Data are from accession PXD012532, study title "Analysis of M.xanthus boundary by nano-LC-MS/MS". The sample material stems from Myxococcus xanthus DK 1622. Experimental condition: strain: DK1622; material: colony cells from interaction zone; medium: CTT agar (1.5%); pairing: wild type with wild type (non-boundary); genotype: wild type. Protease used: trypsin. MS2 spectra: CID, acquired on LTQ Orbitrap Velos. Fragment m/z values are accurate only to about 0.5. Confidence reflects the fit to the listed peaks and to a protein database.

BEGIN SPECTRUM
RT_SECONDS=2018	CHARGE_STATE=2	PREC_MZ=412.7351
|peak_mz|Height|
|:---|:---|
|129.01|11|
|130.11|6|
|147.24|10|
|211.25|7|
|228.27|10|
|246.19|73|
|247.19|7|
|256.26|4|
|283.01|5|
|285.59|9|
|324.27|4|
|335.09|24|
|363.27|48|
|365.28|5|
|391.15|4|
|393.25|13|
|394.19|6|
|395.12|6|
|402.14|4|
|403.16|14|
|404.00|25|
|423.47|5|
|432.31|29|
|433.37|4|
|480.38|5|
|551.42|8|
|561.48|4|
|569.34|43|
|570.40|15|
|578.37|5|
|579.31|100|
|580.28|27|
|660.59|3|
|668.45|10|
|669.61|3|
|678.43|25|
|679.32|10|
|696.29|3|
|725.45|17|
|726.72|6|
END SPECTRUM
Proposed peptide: VGVHGEVK (prob. 99%)
Calculated monoisotopic mass: 823.4552 Da
Backbone bonds with an ion: 6 of 7
Protein: Serine/threonine protein kinase (MXAN_7371, Q1CVU5)
Location: 174-181
Order not fixed by the main ion series: G5-E6
Fragment assignments:
m/z 147.24: y1
m/z 246.19: y2
m/z 432.31: y4
m/z 569.34: y5
m/z 668.45: y6
m/z 335.09: y6^2
m/z 725.45: y7
m/z 363.27: y7^2
m/z 256.26: b3
m/z 393.25: b4
m/z 579.31: b6
m/z 678.43: b7
m/z 365.28: a4
m/z 129.01: a2 or y1-H2O
m/z 228.27: a3 or y2-H2O
m/z 551.42: y5-H2O or a6
m/z 404.00: precursor-H2O^2
m/z 433.37: y4 M+1
m/z 570.40: y5 M+1
m/z 580.28: b6 M+1
m/z 669.61: y6 M+1
m/z 679.32: b7 M+1